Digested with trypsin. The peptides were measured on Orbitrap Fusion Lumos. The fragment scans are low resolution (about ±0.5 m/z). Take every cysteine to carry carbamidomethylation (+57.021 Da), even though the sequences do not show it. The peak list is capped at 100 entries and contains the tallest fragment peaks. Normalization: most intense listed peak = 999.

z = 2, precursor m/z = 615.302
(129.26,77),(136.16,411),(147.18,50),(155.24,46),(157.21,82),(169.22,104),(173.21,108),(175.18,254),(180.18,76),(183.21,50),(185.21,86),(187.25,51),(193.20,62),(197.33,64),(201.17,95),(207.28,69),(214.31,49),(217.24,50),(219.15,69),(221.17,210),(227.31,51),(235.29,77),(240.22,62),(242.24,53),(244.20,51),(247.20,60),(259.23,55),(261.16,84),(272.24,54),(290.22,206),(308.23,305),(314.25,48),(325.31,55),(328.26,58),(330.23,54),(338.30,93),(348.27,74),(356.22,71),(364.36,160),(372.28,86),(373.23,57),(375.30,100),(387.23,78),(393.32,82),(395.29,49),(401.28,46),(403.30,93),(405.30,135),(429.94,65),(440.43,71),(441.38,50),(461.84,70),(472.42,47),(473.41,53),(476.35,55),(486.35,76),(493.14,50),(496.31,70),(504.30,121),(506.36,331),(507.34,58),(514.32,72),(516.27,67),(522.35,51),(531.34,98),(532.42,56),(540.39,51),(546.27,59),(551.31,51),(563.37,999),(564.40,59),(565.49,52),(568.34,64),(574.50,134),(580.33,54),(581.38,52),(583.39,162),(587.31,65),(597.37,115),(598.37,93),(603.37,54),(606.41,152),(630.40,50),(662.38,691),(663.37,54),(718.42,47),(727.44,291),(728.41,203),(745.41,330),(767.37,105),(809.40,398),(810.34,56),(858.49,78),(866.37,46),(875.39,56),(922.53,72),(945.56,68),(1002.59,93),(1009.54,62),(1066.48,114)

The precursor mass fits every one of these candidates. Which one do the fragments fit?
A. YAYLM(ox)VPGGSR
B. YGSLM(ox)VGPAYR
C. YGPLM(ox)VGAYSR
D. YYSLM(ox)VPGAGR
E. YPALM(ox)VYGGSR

Option B. Matches (b and y ions) = 4 for A, 14 for B, 5 for C, 2 for D and 4 for E.

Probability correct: 0.99
Marked peaks: 175.18 y1, 338.30 y2, 506.36 y4, 563.37 y5, 662.38 y6, 809.40 y7, 405.30 y7++, 922.53 y8, 1009.54 y9, 1066.48 y10, 221.17 b2, 308.23 b3, 568.34 b5, 157.21 y1-H2O, 290.22 b3-H2O, 403.30 b4-H2O, 193.20 a2, 393.32 a4, 606.41 precursor-H2O++, 507.34 y4 isotope, 564.40 y5 isotope, 663.37 y6 isotope, 810.34 y7 isotope